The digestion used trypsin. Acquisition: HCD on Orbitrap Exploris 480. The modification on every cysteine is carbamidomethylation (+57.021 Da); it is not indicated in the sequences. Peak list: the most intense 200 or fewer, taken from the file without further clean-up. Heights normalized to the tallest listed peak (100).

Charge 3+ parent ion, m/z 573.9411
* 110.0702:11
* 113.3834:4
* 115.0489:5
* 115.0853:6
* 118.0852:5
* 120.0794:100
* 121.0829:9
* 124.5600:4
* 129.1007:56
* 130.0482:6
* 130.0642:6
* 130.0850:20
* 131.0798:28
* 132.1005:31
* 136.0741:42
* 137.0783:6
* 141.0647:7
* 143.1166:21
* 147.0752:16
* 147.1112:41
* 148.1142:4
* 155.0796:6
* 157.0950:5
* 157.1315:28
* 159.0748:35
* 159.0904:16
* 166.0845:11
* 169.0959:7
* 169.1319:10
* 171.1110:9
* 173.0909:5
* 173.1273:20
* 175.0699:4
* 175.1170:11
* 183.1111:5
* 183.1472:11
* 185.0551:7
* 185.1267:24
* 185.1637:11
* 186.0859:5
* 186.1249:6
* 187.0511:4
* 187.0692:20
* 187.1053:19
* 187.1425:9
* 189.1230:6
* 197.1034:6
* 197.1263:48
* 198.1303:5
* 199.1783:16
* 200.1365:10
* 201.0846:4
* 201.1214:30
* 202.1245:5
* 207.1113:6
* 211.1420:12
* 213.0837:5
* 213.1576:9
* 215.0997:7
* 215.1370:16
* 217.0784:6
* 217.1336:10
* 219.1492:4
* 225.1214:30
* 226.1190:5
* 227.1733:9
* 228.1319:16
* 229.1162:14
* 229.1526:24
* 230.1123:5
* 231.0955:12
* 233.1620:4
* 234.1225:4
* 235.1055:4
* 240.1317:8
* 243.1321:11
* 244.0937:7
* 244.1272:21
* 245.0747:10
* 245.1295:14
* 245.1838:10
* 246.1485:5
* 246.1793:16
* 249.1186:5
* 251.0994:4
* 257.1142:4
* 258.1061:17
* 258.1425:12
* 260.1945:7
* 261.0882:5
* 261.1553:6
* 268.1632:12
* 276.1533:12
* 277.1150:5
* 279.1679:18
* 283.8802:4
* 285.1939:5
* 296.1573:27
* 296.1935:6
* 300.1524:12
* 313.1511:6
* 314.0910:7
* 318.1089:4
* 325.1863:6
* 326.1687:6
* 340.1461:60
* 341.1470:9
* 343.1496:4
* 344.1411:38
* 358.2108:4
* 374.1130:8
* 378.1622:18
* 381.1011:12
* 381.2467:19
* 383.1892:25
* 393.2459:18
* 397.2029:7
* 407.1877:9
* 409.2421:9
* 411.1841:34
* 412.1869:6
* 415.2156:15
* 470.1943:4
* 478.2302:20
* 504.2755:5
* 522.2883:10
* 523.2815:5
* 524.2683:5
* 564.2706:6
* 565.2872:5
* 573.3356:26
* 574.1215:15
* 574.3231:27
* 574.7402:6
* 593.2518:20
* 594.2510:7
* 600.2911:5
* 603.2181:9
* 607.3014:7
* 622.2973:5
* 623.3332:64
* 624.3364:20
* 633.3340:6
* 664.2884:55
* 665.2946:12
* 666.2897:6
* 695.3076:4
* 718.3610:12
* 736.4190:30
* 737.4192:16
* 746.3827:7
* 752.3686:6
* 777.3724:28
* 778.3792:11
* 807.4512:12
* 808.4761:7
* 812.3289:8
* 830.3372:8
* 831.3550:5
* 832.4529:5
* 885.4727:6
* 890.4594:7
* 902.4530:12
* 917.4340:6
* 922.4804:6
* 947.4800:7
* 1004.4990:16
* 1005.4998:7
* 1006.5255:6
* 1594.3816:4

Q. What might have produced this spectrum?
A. SAADEEIGGLIADAMEK
Est. probability: 99%
Alternatives: none

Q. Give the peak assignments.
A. 147.1112 is y1+ | 276.1533 is y2+ | 407.1877 is y3+ | 478.2302 is y4+ | 593.2518 is y5+ | 664.2884 is y6+ | 777.3724 is y7+ | 890.4594 is y8+ | 947.4800 is y9+ | 1004.4990 is y10+ | 159.0748 is b2+ | 230.1123 is b3+ | 603.2181 is b6+ | 830.3372 is b9+ | 129.1007 is y1-H2O+ | 130.0850 is y1-NH3+ | 258.1425 is y2-H2O+ | 130.0642 is y2-NH3++ | 141.0647 is b2-H2O+ | 812.3289 is b9-H2O+ | 131.0798 is a2+ | 148.1142 is y1+ isotope | 594.2510 is y5+ isotope | 665.2946 is y6+ isotope | 778.3792 is y7+ isotope | 1005.4998 is y10+ isotope

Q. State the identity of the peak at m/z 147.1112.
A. Ion: y1+. m/z: 147.1112. Corresponds to the last residue (K), charge 1+.

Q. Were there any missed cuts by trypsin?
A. None were missed.

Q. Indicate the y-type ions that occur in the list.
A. y1, y2, y3, y4, y5, y6, y7, y8, y9 and y10.